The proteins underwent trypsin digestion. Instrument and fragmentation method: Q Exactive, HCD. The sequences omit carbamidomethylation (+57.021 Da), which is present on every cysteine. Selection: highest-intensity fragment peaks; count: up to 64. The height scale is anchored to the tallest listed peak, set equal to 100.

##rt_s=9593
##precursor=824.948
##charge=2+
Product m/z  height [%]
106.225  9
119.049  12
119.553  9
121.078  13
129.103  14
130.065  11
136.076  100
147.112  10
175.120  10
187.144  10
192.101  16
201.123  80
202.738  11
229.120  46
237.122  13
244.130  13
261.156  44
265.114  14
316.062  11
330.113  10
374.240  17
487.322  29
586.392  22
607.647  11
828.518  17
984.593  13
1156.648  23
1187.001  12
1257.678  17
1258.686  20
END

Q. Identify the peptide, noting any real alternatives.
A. DIYTGDGVEIVIINK
Posterior probability: 99%

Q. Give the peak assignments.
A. 129.103 = y1-H2O, 136.076 = Y immonium, 147.112 = y1, 201.123 = a2, 229.120 = b2, 244.130 = y2-NH3, 261.156 = y2, 374.240 = y3, 487.322 = y4, 586.392 = y5, 828.518 = y7, 984.593 = y9, 1156.648 = y11